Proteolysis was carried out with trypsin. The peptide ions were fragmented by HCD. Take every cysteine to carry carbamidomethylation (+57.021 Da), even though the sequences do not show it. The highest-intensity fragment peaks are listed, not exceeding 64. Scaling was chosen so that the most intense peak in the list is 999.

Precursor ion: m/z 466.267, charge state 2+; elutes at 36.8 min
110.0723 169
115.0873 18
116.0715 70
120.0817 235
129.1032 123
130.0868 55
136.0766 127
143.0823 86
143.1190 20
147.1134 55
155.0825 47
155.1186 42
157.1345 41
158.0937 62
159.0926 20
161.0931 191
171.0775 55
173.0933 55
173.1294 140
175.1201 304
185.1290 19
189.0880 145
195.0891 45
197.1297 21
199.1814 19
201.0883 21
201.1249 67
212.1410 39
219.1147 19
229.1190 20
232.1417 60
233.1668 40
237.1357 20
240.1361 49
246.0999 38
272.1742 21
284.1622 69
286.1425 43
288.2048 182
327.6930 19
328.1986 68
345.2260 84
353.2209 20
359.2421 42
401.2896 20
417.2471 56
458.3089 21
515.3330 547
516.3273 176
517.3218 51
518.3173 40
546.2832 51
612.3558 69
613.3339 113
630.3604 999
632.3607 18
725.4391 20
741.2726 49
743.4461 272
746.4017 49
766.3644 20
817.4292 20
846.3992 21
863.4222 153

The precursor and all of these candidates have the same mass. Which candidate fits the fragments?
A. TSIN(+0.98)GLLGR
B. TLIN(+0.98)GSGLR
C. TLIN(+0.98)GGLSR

Candidate A. b and y ions matched to peaks: 8 for A, 3 for B and 1 for C.

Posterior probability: 0.99
Peak annotations:
175.1201,y1
232.1417,y2
345.2260,y3
458.3089,y4
515.3330,y5
630.3604,y6
743.4461,y7
189.0880,b2
158.0937,y1-17
328.1986,y3-17
613.3339,y6-17
171.0775,b2-18
284.1622,b3-18
161.0931,a2
173.1294,internal SI-28
201.1249,internal SI
229.1190,internal IN(+0.98)
286.1425,internal IN(+0.98)G